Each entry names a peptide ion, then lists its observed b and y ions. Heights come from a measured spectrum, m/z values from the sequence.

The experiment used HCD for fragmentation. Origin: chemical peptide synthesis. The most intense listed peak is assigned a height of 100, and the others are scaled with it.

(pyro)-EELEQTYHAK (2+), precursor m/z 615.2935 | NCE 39
147.113 → 21 "y1"
218.150 → 44 "y2"
241.082 → 26 "b2"
354.166 → 40 "b3"
355.209 → 100 "y3"
438.714 → 1 "y7^2+"
483.209 → 11 "b4"
518.272 → 38 "y4"
611.267 → 2 "b5"
619.320 → 54 "y5"
712.315 → 15 "b6"
747.378 → 30 "y6"
876.421 → 30 "y7"
989.505 → 4 "y8"
1012.437 → 1 "b8"

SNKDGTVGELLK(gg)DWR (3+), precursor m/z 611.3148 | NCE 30
175.119 → 12 "y1"
202.082 → 9 "b2"
359.685 → 11 "y4^2+"
361.198 → 85 "y2"
416.227 → 30 "y5^2+"
444.707 → 16 "b9^2+"
445.204 → 11 "b4"
472.769 → 18 "y6^2+"
476.225 → 35 "y3"
501.249 → 10 "b10^2+"
502.226 → 3 "b5"
537.291 → 3 "y7^2+"
565.801 → 10 "y8^2+"
603.273 → 15 "b6"
615.336 → 6 "y9^2+"
678.859 → 3 "b12^2+"
694.370 → 5 "y11^2+"
702.342 → 13 "b7"
718.363 → 100 "y4"
736.373 → 14 "b13^2+"
751.884 → 6 "y12^2+"
759.363 → 8 "b8"
815.931 → 19 "y13^2+"
831.447 → 84 "y5"
888.406 → 44 "b9"
944.531 → 28 "y6"
1001.490 → 25 "b10"
1073.574 → 6 "y7"
1114.574 → 7 "b11"
1130.595 → 20 "y8"

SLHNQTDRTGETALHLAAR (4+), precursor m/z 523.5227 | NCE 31
175.119 → 19 "y1"
201.123 → 9 "b2"
246.156 → 5 "y2"
284.172 → 68 "y5^2+"
317.193 → 53 "y3"
338.182 → 15 "b3"
340.714 → 9 "y6^2+"
376.232 → 3 "y7^2+"
426.756 → 9 "y8^2+"
430.277 → 100 "y4"
432.577 → 12 "y12^3+"
452.225 → 2 "b4"
491.277 → 5 "y9^2+"
504.602 → 13 "y14^3+"
519.788 → 19 "y10^2+"
527.257 → 2 "b9^2+"
547.289 → 8 "y15^3+"
554.605 → 22 "b15^3+"
567.336 → 41 "y5"
570.312 → 5 "y11^2+"
585.303 → 26 "y16^3+"
620.289 → 13 "b11^2+"
630.989 → 33 "y17^3+"
670.813 → 21 "b12^2+"
680.420 → 6 "y6"
706.332 → 49 "b13^2+"
756.400 → 7 "y14^2+"
762.874 → 26 "b14^2+"
796.358 → 3 "b7"
877.451 → 4 "y16^2+"

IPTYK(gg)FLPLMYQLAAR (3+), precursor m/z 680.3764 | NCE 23
175.119 → 9 "y1"
211.144 → 11 "b2"
246.156 → 10 "y2"
317.193 → 24 "y3"
361.203 → 12 "y6^2+"
426.723 → 18 "y7^2+"
430.277 → 31 "y4"
489.276 → 33 "b7^2+"
531.792 → 100 "y9^2+"
537.803 → 17 "b8^2+"
558.336 → 47 "y5"
594.345 → 46 "b9^2+"
659.865 → 45 "b10^2+"
721.399 → 78 "y6"
741.397 → 11 "b11^2+"
805.426 → 29 "b12^2+"
852.440 → 44 "y7"
861.968 → 13 "b13^2+"
864.461 → 23 "b6"
897.487 → 9 "b14^2+"
914.993 → 11 "y14^2+"
963.519 → 14 "y15^2+"
965.524 → 22 "y8"
977.545 → 61 "b7"
1062.576 → 51 "y9"
1318.723 → 12 "b10"

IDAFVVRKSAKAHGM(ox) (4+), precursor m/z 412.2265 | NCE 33
166.053 → 16 "y1"
223.075 → 15 "y2"
229.118 → 13 "b2"
280.136 → 1 "y5^2+"
315.655 → 1 "y6^2+"
359.171 → 2 "y7^2+"
360.134 → 20 "y3"
400.561 → 7 "y11^3+"
431.171 → 10 "y4"
449.584 → 34 "y12^3+"
473.263 → 13 "y13^3+"
501.269 → 7 "y9^2+"
511.605 → 9 "y14^3+"
550.803 → 58 "y10^2+"
600.338 → 100 "y11^2+"
630.303 → 5 "y6"
673.872 → 72 "y12^2+"
709.390 → 3 "y13^2+"
717.335 → 4 "y7"
845.430 → 2 "y8"

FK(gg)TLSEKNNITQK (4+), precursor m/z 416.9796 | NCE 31
147.113 → 46 "y1"
195.610 → 5 "b2^2+"
246.134 → 3 "b3^2+"
275.171 → 17 "y2"
302.676 → 7 "b4^2+"
376.219 → 100 "y3"
390.214 → 25 "b2"
423.246 → 25 "y7^2+"
487.767 → 6 "y8^2+"
489.303 → 9 "y4"
491.261 → 30 "b3"
531.283 → 99 "y9^2+"
531.783 → 60 "b8^2+"
587.825 → 20 "y10^2+"
588.804 → 16 "b9^2+"
603.346 → 12 "y5"
604.345 → 9 "b4"
638.349 → 18 "y11^2+"
717.389 → 36 "y6"
820.420 → 8 "b6"
845.484 → 17 "y7"
1062.558 → 4 "b8"

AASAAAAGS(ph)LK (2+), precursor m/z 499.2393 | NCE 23
143.081 → 47 "b2"
147.113 → 13 "y1"
230.114 → 33 "b3"
260.197 → 8 "y2"
301.151 → 29 "b4"
349.168 → 7 "y7^2+"
372.188 → 37 "b5"
427.195 → 6 "y3"
428.202 → 20 "y9^2+"
443.225 → 25 "b6"
463.721 → 6 "y10^2+"
484.217 → 35 "y4"
514.262 → 13 "b7"
555.254 → 50 "y5"
626.291 → 87 "y6"
697.328 → 100 "y7"
768.365 → 39 "y8"
855.397 → 97 "y9"

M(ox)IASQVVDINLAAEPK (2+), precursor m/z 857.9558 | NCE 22
244.166 → 40 "y2"
261.127 → 57 "b2"
332.164 → 70 "b3"
373.208 → 15 "y3"
419.196 → 17 "b4"
444.245 → 15 "y4"
515.282 → 17 "y5"
547.254 → 23 "b5"
646.323 → 51 "b6"
648.862 → 2 "y12^2+"
692.378 → 1 "y13^2+"
727.896 → 3 "y14^2+"
742.409 → 28 "y7"
745.391 → 20 "b7"
784.438 → 2 "y15^2+"
855.493 → 14 "y8"
860.418 → 8 "b8"
970.520 → 52 "y9"
973.502 → 10 "b9"
1069.589 → 100 "y10"
1087.545 → 4 "b10"
1168.657 → 50 "y11"
1200.629 → 6 "b11"
1271.666 → 4 "b12"
1296.716 → 21 "y12"
1342.703 → 5 "b13"
1383.748 → 53 "y13"
1454.785 → 37 "y14"
1471.746 → 9 "b14"

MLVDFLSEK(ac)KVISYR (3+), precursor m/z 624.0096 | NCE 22
245.132 → 23 "b2"
344.200 → 5 "b3"
425.214 → 2 "y3"
459.227 → 2 "b4"
468.287 → 2 "y7^2+"
532.809 → 1 "y8^2+"
538.298 → 2 "y4"
576.325 → 6 "y9^2+"
606.296 → 1 "b5"
632.867 → 7 "y10^2+"
637.367 → 1 "y5"
666.865 → 1 "b11^2+"
706.401 → 10 "y11^2+"
719.380 → 1 "b6"
763.914 → 39 "y12^2+"
813.448 → 100 "y13^2+"
869.991 → 20 "y14^2+"